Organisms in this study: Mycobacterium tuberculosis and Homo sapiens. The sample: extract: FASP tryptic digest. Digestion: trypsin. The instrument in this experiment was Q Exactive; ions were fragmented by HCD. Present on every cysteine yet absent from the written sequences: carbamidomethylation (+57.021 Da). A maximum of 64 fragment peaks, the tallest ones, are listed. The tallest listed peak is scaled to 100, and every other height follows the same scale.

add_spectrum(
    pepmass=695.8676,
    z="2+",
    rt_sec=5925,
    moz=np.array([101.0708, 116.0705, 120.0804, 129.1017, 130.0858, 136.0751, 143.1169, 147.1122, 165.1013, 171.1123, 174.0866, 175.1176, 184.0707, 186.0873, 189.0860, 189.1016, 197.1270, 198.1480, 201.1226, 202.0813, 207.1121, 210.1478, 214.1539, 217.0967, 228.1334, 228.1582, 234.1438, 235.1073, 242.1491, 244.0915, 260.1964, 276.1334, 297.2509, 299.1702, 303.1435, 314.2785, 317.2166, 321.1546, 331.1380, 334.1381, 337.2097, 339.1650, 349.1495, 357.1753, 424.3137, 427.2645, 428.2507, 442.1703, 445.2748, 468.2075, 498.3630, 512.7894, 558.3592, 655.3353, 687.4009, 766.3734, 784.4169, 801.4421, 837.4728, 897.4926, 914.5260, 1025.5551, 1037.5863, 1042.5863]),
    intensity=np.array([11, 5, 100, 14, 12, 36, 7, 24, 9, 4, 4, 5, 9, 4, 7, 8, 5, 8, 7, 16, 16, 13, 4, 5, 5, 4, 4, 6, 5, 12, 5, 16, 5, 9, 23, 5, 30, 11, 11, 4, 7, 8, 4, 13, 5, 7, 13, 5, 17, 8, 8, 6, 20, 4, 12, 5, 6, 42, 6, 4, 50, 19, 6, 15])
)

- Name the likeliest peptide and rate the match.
  GGSFQLNELQGLK
Conf.: 99%
Also possible: none

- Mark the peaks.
  147.1122 -> y1, 260.1964 -> y2, 317.2166 -> y3, 445.2748 -> y4, 558.3592 -> y5, 687.4009 -> y6, 801.4421 -> y7, 914.5260 -> y8, 1042.5863 -> y9, 202.0813 -> b3, 349.1495 -> b4, 129.1017 -> y1-H2O, 130.0858 -> y1-NH3, 427.2645 -> y4-H2O, 428.2507 -> y4-NH3, 784.4169 -> y7-NH3, 897.4926 -> y8-NH3, 1025.5551 -> y9-NH3, 512.7894 -> y9-H2O^2, 184.0707 -> b3-H2O, 331.1380 -> b4-H2O, 174.0866 -> a3, 321.1546 -> a4, 143.1169 -> int. GL-CO, 171.1123 -> int. GL, 186.0873 -> int. QG, 207.1121 -> int. SF-CO, 214.1539 -> int. QL-CO, 217.0967 -> int. SF-H2O, 228.1334 -> int. LN, 235.1073 -> int. SF, 242.1491 -> int. QL, 244.0915 -> int. NE, 276.1334 -> int. FQ, 299.1702 -> int. LQG, 339.1650 -> int. LNE-H2O, 357.1753 -> int. LNE, 101.0708 -> imm. Q, 120.0804 -> imm. F